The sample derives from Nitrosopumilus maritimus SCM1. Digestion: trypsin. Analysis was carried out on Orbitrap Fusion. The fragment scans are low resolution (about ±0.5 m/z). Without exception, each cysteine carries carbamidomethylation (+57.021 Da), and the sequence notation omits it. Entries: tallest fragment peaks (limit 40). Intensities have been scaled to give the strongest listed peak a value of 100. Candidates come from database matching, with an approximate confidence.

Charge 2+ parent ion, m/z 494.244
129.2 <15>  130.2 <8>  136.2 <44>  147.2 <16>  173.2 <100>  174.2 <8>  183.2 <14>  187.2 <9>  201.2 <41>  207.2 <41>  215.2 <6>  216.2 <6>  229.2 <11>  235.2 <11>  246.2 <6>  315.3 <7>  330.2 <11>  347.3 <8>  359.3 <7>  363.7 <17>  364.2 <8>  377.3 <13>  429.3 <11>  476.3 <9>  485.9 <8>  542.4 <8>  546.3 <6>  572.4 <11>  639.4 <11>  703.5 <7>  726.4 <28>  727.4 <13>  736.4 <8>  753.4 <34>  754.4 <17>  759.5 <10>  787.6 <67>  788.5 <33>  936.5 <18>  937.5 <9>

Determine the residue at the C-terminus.
Lysine, i.e. K.

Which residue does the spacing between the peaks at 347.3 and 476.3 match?
Gap 129.0: glutamate (E), residue mass 129.0.

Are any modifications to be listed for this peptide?
The answer is no.

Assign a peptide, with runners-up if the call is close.
AYNYESLK [99%]

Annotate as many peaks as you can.
147.2 [y1], 347.3 [y3], 476.3 [y4], 639.4 [y5], 753.4 [y6], 377.3 [y6^2], 235.2 [b2], 129.2 [y1-H2O], 330.2 [y3-NH3], 736.4 [y6-NH3], 207.2 [a2], 136.2 [imm(Y)], 754.4 [y6 isotope]

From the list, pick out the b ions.
b2.